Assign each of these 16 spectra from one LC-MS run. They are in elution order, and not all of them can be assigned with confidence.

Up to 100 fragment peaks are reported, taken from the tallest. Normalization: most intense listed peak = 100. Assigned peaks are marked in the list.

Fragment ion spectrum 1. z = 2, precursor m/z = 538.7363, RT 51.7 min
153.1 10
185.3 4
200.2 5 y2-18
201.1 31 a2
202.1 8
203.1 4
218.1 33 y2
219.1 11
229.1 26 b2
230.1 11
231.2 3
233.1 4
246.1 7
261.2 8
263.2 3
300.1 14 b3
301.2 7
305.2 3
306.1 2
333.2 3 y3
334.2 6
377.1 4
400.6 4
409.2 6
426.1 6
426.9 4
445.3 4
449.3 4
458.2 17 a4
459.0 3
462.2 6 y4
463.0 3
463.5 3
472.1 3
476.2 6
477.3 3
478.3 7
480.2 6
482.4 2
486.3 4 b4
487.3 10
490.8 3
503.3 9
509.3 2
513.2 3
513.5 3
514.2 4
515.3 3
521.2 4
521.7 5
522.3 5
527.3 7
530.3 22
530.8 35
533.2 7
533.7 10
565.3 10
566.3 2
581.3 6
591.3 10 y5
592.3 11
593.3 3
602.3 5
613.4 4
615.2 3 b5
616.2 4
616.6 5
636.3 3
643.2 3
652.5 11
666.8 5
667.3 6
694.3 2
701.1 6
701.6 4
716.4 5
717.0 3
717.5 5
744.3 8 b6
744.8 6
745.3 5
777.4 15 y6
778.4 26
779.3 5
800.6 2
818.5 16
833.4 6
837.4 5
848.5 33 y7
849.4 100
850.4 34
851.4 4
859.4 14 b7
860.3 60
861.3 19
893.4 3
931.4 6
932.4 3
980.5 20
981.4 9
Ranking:
1) PMAWEEDAK, probability 99%
Modified residues: none; Theoretical neutral mass: 1075.4644 Da; Matched intensity: 24%; Order taken from the database: P1-M2, A8-K9

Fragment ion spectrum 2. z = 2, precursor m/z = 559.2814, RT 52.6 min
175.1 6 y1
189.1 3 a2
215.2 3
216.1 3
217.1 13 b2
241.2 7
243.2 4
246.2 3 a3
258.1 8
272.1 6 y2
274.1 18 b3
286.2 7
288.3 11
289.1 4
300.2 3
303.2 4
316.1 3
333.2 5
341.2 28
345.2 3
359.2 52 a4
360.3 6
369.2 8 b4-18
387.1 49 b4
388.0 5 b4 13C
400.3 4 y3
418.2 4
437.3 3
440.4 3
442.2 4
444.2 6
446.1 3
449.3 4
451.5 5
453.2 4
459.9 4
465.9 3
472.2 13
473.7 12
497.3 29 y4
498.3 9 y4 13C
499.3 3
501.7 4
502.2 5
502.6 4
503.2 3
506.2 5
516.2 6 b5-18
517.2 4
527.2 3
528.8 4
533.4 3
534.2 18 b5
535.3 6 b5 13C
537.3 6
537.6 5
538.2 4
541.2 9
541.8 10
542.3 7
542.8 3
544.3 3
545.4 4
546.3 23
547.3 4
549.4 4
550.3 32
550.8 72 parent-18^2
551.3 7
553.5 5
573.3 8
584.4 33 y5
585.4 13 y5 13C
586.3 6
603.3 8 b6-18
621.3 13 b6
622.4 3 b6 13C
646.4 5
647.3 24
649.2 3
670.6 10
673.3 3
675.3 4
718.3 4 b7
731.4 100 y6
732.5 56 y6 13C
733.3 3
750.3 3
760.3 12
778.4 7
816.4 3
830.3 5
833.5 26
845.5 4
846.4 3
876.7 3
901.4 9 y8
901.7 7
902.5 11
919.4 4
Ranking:
1) SEGIFSPQPR, probability 99%
Modified residues: none; Theoretical neutral mass: 1116.5564 Da; Matched intensity: 53%; Order taken from the database: S1-E2

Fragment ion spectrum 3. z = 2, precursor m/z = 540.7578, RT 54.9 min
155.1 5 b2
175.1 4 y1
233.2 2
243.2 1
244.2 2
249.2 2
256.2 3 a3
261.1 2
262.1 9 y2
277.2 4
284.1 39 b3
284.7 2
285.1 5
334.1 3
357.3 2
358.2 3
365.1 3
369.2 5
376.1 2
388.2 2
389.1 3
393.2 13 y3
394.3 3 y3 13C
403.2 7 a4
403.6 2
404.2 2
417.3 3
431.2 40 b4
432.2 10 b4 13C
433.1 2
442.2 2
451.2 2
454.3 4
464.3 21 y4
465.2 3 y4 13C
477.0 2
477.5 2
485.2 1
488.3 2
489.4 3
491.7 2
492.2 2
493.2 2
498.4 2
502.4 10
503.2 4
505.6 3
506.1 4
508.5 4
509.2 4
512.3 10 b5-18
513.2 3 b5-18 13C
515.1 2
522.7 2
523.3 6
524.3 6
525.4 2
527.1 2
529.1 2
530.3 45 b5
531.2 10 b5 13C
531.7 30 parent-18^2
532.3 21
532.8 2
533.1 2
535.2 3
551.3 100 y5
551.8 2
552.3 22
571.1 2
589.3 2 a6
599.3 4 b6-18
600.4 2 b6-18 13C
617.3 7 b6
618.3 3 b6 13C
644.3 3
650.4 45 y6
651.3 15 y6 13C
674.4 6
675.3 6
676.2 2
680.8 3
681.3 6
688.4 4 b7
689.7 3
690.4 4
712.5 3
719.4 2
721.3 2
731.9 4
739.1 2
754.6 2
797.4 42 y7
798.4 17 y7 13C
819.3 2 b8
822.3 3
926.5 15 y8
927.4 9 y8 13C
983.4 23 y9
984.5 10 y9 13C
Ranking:
1) PGEFVSAMSR, probability 99%
Modified residues: none; Theoretical neutral mass: 1079.5070 Da; Matched intensity: 71%; Order taken from the database: none

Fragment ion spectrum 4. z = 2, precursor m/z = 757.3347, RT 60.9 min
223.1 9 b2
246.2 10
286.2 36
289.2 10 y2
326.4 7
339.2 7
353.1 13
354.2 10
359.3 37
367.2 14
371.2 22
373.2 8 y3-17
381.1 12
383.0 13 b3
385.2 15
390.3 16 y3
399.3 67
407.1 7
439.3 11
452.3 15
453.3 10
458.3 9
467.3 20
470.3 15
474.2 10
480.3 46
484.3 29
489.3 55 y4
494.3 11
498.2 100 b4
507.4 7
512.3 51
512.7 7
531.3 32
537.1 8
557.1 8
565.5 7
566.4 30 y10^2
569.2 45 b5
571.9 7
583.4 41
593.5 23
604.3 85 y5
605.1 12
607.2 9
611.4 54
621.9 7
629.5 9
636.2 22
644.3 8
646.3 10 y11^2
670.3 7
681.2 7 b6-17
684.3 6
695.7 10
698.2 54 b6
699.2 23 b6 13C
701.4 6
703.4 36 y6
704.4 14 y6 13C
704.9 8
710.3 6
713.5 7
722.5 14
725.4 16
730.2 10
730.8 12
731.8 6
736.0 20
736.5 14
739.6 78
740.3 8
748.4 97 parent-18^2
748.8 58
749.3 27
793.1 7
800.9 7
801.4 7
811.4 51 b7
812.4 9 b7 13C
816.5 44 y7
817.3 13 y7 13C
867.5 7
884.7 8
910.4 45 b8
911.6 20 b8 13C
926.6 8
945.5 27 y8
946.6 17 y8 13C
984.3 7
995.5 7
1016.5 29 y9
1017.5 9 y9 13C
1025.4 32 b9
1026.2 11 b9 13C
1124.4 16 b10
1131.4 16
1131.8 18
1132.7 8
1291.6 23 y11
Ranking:
1) [Formyl]-GHC[Carbamidomethyl]DAELVDVTNR, probability 85%
Modified residues: formylation on the N-terminus and carbamidomethylation on C3; Theoretical neutral mass: 1512.6627 Da; Matched intensity: 45%; Order taken from the database: G1-H2, N12-R13

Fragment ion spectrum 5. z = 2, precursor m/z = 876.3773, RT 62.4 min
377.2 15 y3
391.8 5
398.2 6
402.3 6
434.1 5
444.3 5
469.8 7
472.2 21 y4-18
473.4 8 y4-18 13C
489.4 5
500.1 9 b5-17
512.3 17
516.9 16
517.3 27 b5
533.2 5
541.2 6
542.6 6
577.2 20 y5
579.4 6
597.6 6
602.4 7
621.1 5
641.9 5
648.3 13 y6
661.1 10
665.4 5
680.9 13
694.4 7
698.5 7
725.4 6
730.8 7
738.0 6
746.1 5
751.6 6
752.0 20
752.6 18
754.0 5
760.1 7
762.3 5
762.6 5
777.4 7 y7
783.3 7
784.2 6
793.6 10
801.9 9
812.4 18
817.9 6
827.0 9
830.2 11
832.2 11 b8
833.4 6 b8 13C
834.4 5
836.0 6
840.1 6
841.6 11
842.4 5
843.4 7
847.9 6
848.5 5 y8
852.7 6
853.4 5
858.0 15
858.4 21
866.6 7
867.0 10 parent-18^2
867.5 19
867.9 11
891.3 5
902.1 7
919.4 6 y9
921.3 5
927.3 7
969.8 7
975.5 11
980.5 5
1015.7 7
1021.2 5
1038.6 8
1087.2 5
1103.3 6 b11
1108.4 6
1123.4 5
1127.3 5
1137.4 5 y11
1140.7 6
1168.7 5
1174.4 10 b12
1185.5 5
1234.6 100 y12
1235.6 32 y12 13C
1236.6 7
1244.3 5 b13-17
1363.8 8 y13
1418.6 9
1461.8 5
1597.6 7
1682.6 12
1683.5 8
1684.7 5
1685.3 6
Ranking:
1) DSANEPSMAAEASIDSR isolated at M+1, probability 99%
Modified residues: none; Theoretical neutral mass: 1749.7476 Da; Matched intensity: 35%; Order taken from the database: D1-N4, S7-M8, S13-I14, D15-R17

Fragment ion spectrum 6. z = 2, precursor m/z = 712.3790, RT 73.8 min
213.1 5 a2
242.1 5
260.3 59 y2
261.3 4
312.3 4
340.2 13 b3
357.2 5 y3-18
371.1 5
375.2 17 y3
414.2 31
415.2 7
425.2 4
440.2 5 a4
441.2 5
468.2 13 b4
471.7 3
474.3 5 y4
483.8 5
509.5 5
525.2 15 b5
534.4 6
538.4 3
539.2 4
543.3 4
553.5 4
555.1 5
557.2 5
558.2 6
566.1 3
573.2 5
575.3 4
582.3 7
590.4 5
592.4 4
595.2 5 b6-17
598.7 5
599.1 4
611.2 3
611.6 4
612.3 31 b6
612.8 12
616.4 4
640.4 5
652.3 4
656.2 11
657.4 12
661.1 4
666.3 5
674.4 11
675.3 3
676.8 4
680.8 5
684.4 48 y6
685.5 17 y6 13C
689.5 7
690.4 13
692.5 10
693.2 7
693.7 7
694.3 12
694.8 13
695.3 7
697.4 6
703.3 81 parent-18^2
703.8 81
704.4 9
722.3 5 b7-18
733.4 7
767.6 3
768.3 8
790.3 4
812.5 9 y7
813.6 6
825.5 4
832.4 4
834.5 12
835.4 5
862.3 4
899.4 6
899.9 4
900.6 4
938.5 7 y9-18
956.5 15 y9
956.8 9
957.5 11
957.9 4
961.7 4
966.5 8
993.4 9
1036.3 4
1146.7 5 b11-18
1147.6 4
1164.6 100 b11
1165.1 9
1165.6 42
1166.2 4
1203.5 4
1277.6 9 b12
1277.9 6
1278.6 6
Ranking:
1) C[Pyro-carbamidomethyl]PVQGSKPLVDLK, probability 75%

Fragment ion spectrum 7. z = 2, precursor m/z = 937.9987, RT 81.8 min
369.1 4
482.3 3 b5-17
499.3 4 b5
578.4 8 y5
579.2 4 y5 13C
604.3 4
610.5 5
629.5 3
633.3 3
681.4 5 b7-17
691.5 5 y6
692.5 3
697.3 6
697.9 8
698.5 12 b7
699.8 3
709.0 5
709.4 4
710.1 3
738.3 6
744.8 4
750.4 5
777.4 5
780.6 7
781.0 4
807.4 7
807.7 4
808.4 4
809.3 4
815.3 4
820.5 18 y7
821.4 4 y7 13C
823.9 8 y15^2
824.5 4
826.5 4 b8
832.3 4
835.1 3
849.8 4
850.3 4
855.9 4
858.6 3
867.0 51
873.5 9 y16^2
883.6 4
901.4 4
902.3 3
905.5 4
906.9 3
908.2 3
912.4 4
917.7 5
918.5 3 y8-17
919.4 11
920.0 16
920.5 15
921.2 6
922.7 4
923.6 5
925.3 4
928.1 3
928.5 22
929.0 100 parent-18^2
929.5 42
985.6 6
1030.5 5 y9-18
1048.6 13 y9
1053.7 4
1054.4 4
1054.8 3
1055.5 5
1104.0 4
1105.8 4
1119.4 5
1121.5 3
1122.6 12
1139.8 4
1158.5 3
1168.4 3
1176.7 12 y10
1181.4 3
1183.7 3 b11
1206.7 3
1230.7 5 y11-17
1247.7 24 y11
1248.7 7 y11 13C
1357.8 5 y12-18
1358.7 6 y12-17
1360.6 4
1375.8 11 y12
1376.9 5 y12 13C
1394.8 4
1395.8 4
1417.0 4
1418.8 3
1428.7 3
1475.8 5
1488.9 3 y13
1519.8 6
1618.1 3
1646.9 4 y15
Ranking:
1) QVSALQAQIDELSSTRK isolated at M+1, probability 99%
Modified residues: none; Theoretical neutral mass: 1872.9905 Da; Matched intensity: 40%; Order taken from the database: S3-A4, I9-D10, S13-K17

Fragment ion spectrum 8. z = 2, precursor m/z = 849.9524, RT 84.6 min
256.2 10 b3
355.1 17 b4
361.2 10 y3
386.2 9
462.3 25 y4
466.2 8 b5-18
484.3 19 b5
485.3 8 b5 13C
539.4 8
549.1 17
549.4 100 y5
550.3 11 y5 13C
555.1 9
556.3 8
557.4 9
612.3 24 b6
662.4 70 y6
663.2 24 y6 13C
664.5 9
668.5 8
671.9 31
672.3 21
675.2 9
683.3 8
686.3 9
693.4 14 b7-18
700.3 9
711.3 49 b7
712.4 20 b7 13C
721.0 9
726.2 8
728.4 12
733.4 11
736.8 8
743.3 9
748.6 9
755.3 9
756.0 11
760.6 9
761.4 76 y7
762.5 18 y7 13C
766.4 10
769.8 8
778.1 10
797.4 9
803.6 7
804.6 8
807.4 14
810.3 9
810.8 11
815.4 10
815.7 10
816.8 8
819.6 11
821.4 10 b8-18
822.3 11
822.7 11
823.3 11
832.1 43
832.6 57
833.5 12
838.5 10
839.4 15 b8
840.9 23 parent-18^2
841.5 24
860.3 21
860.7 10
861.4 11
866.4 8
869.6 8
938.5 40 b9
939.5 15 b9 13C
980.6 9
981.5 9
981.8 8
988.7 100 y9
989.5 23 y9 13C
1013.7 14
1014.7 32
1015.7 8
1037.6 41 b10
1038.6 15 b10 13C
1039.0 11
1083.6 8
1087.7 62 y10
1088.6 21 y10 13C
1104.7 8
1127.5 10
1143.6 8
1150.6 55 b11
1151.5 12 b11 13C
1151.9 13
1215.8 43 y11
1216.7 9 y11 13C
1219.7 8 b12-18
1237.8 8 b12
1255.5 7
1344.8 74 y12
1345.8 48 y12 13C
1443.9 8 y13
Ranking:
1) SPAVEQVQVVLSTEGR, probability 99%
Modified residues: none; Theoretical neutral mass: 1697.8948 Da; Matched intensity: 60%; Order taken from the database: S1-A3, E14-R16

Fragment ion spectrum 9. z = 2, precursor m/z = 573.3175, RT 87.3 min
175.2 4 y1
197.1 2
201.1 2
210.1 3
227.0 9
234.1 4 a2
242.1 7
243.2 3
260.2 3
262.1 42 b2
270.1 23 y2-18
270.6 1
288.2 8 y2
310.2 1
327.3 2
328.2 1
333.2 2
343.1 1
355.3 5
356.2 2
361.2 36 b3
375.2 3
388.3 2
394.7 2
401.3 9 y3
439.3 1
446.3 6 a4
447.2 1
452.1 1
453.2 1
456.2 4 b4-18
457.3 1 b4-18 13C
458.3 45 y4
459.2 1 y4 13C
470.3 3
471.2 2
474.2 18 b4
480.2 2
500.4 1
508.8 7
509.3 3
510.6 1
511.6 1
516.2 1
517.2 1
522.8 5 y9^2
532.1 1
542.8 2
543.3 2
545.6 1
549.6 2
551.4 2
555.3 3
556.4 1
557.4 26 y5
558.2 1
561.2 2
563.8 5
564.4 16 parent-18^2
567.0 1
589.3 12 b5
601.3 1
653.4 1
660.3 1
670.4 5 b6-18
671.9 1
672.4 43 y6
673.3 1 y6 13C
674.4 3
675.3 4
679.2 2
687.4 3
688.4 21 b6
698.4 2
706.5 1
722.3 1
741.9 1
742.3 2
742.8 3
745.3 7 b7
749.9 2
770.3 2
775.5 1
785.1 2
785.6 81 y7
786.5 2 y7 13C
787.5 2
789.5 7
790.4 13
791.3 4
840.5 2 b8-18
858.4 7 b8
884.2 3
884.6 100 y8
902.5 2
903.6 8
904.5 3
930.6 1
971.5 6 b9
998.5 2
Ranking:
1) TC[Carbamidomethyl]VLDVGLIR, probability 99%
Modified residues: carbamidomethylation on C2; Theoretical neutral mass: 1144.6274 Da; Matched intensity: 75%; Order taken from the database: none

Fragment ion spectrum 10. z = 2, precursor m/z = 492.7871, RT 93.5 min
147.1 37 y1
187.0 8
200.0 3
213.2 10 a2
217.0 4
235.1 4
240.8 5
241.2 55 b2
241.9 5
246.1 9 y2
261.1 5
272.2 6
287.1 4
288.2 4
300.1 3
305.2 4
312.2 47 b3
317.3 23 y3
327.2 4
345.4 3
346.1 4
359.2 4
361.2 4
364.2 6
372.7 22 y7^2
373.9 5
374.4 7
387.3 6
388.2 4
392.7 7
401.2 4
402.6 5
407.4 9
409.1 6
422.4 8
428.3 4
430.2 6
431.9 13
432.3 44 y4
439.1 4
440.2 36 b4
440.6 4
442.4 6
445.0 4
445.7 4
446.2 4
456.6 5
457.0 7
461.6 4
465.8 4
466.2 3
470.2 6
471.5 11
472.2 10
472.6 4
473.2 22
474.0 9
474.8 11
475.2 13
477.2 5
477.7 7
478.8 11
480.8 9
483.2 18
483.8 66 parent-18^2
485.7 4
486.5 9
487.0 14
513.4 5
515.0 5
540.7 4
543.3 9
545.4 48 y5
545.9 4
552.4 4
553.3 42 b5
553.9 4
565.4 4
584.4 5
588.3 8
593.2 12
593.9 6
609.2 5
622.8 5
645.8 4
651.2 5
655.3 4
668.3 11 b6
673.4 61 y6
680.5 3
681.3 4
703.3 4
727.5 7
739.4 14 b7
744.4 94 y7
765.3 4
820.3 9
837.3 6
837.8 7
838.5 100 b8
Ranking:
1) [Formyl]-LVAQIDAVK, probability 90%
Modified residues: formylation on the N-terminus; Theoretical neutral mass: 983.5651 Da; Matched intensity: 59%; Order taken from the database: L1-V2

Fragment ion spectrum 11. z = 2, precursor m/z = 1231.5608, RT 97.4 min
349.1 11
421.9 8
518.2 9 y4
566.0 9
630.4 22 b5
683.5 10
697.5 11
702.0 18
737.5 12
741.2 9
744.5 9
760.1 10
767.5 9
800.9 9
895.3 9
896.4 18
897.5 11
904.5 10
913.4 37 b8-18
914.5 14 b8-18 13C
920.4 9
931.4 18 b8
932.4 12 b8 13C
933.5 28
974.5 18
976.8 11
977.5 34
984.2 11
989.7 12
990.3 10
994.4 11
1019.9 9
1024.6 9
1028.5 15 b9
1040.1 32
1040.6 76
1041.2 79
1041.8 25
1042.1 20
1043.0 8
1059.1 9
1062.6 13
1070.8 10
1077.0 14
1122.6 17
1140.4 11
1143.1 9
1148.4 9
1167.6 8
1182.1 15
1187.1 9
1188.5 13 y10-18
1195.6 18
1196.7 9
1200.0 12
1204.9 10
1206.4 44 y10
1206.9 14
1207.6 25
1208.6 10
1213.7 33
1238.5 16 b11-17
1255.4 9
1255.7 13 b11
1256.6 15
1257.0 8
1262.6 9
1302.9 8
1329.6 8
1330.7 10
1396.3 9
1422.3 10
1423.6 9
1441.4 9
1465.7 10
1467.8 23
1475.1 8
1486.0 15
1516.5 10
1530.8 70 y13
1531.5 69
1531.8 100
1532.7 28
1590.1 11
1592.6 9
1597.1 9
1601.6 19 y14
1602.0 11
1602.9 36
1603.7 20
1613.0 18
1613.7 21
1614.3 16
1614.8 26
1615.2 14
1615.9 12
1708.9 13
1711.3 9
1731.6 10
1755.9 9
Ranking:
1) GYVYFTEAPNLPEEDM[Oxidation]ATIER isolated at M+1, probability 90%
Modified residues: oxidation on M16; Theoretical neutral mass: 2460.1155 Da; Matched intensity: 17%; Order taken from the database: G1-F5, T6-E7, N10-L11, P12-A17, T18-R21

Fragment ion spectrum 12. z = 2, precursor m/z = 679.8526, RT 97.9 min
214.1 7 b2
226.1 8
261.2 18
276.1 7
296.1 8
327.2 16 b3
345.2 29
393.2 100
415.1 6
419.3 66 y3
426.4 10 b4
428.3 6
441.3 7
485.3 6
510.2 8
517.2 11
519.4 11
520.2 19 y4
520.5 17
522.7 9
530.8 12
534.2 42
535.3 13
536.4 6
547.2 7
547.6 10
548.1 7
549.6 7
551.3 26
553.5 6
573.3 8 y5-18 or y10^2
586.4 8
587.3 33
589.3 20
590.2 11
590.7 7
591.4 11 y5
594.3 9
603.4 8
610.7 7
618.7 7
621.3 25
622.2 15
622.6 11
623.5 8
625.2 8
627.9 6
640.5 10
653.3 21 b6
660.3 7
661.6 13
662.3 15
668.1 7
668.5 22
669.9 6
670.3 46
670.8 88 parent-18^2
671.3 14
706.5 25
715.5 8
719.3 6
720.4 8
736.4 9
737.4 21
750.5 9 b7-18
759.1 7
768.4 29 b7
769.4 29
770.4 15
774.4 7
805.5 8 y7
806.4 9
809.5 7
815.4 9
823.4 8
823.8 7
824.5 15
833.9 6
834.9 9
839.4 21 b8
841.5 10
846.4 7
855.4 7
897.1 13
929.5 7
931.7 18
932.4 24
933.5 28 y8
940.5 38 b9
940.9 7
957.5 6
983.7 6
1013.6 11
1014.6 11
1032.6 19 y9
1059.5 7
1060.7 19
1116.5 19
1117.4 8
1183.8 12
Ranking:
1) [Formyl]-NAIVQVDATPFR, probability 90%
Modified residues: formylation on the N-terminus; Theoretical neutral mass: 1357.6990 Da; Matched intensity: 26%; Order taken from the database: N1-A2, P10-R12

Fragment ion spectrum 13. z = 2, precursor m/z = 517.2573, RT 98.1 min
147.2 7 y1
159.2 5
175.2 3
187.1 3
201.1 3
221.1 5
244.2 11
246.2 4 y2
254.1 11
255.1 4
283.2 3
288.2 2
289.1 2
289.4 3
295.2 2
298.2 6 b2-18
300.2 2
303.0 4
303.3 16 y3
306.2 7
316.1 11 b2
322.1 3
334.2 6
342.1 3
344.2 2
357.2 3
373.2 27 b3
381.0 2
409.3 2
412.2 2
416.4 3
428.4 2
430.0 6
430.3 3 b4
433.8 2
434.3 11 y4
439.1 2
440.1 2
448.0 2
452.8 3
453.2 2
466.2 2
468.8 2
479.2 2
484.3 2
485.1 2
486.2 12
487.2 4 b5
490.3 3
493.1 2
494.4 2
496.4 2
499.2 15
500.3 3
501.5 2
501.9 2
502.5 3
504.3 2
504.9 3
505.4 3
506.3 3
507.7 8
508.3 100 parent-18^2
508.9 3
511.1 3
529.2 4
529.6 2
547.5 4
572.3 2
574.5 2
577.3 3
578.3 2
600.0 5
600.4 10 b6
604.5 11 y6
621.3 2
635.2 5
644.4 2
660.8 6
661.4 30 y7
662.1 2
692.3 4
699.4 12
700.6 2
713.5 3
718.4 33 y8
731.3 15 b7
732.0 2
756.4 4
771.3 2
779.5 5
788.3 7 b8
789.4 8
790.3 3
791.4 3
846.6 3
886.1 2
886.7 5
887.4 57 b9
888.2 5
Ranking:
1) [Formyl]-TWGGGIMGVK, probability 90%
Modified residues: formylation on the N-terminus; Theoretical neutral mass: 1032.5063 Da; Matched intensity: 54%; Order taken from the database: T1-W2

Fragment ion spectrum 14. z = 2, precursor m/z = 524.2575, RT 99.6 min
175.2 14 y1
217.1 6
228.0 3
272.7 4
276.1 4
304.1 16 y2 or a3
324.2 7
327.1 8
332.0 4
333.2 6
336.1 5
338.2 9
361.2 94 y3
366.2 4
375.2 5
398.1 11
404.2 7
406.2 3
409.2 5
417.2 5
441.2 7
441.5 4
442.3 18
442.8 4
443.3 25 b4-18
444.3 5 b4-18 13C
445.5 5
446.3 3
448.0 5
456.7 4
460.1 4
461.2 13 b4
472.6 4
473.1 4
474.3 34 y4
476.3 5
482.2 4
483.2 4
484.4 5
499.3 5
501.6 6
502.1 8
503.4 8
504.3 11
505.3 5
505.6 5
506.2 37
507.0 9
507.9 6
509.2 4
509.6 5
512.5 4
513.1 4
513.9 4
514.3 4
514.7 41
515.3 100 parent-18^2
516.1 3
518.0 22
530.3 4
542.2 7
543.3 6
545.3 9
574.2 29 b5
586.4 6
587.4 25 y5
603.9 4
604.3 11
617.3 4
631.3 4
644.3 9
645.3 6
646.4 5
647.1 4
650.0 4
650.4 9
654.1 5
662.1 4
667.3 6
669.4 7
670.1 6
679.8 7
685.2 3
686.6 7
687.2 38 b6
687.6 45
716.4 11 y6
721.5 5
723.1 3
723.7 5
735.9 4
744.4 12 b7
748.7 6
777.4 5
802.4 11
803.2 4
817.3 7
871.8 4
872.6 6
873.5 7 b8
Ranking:
1) [Formyl]-AMTELLGER, probability 90%
Modified residues: formylation on the N-terminus; Theoretical neutral mass: 1046.5066 Da; Matched intensity: 41%; Order taken from the database: A1-T3

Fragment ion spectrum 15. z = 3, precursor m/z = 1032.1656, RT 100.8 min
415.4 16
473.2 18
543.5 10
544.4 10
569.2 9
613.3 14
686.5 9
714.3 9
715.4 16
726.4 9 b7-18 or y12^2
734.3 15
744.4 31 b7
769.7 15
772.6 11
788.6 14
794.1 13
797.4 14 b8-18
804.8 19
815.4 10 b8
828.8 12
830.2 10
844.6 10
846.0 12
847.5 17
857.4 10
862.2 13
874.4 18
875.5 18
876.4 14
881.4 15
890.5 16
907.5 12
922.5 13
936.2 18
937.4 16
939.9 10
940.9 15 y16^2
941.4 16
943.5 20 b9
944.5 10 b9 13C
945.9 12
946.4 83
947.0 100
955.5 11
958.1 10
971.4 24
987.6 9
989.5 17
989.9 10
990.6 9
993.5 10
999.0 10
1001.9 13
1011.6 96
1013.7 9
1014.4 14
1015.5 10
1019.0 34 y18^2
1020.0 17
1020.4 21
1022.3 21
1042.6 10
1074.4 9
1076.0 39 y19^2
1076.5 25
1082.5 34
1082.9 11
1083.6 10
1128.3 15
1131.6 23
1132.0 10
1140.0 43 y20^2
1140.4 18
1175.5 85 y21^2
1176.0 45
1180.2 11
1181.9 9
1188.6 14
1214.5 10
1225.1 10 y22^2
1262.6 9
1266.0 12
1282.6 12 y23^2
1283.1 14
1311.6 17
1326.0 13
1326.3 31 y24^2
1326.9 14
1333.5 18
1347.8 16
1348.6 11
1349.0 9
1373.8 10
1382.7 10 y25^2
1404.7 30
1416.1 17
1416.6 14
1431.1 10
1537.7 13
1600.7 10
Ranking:
1) LTDLSDVAQNGVQTISSVQGDKMELC[Carbamidomethyl]ER isolated at M+1, probability 98%
Modified residues: carbamidomethylation on C26; Theoretical neutral mass: 3092.4754 Da; Matched intensity: 20%; Order taken from the database: L1-D3, G11-V12, Q13-R28

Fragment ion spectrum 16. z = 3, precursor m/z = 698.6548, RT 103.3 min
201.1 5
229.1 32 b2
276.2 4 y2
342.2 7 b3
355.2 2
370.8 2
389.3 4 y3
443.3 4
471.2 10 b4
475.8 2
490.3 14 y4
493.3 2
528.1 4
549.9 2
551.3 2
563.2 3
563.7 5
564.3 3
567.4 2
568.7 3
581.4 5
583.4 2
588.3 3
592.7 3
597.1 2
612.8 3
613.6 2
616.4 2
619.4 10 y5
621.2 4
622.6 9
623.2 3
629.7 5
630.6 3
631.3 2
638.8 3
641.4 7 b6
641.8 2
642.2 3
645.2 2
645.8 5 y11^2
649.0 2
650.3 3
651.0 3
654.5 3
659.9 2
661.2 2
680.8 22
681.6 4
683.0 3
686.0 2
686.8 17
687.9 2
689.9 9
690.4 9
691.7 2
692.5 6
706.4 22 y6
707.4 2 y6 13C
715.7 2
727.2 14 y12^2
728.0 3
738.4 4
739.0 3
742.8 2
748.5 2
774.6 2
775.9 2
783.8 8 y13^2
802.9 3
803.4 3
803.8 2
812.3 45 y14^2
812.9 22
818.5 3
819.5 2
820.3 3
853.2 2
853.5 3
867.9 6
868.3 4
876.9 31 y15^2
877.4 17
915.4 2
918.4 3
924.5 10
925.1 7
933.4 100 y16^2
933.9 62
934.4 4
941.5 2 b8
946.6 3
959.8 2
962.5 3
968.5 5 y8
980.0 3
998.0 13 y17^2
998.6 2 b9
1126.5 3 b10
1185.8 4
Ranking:
1) VEIEGLYDGQDFSETLTR with a sodium ion in place of a proton (+21.982 Da) (unlocalised), probability 90%

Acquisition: organism=Prymnesium parvum. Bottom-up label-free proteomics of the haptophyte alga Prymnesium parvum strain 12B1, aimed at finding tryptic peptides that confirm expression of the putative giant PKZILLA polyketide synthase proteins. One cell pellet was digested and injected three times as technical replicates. The sample: strain: 12B1; material: lyophilized cell pellet; extract: tryptic peptides (urea/SDS lysate). Proteolytic enzyme: trypsin. Run on Orbitrap Fusion, fragmented with CID. Fragment tolerance: 0.5 m/z.